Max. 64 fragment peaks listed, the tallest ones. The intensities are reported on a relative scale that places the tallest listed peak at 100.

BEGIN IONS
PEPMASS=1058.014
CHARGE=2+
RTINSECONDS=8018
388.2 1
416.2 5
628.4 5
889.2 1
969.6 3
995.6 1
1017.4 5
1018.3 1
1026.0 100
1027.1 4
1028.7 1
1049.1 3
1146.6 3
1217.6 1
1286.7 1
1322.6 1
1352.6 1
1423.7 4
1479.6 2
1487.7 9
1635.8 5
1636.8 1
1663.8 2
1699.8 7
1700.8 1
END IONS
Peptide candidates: {"[TMT6plex]-WPDFNQEAYVGGTM[Oxidation]VR": "good"}
PTMs: a TMT 6/10/11-plex tag on the N-terminus and oxidation on M14
Formula: C92[13C]4H140N23[15N]O28S
Calculated monoisotopic mass: 2114.0094 Da
Intensity explained: 27%
Taxon: Mus musculus
Neutral mass: 2114.013 Da
Ion assignments:
y13	1487.7
y15	1699.8
b3	628.4
b6	1017.4
b1	416.2
y9	969.6
parent-H2O++	1049.1
b7	1146.6
b10	1479.6
b6 M+1	1018.3
b8	1217.6
a1	388.2
y15 M+1	1700.8

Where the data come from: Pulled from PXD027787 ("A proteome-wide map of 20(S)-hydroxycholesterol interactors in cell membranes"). Species: Mus musculus. A biotinylated, photoreactive chemoproteomics probe mimicking the osteogenic oxysterol 20(S)-hydroxycholesterol was used to map its protein interactors in membranes of living mouse fibroblasts. Probe pulldowns with competition by 20(S)-hydroxycholesterol and related sterols were quantified by TMT multiplexing or label-free analysis. Sample conditions: strain: NIH3T3; material: cell lysate; extract: biotinylated 20(S)-hydroxycholesterol probe pulldown; method: TMT6plex labelling, real-time search. Digestion: trypsin. The data were collected using CID fragmentation. Fragments were measured at unit resolution, so match them within 0.5 m/z.